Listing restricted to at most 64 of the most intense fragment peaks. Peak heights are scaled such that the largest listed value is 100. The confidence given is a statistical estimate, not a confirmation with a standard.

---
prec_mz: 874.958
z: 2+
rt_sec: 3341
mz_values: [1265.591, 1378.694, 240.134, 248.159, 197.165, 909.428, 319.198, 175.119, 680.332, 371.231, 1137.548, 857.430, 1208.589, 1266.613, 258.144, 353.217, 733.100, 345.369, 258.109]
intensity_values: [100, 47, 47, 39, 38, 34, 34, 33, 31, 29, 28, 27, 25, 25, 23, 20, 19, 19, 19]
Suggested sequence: KEILGAEVTQTEMATK 90% or EKILGAEVTQTEMATK 5%
The order of two neighbouring residues is in doubt.
Modifications: none
Molecular formula: C74H129N19O27S
Intensity explained: 75%
Backbone bonds with an ion: 9 of 15
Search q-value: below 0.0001
Protein: Ribonucleoside-diphosphate reductase (nrdA, Q1LIR6)
Observed mass: 1747.901 Da
Explained peaks for the first candidate: 248.159 [y2]; 319.198 [y3]; 680.332 [y6]; 909.428 [y8]; 1137.548 [y10]; 1208.589 [y11]; 1265.591 [y12]; 1378.694 [y13]; 258.144 [b2]; 371.231 [b3]; 240.134 [b2-H2O]; 353.217 [b3-H2O]; 258.109 [int GAE]

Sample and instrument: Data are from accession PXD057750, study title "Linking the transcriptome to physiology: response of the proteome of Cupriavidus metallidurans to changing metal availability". The sample analysed here came from Cupriavidus metallidurans CH34. The sample: medium: Tris-buffered mineral salt medium with sodium gluconate. Peptides were generated by digestion with trypsin. Spectra were recorded on Orbitrap Exploris 480 using HCD fragmentation.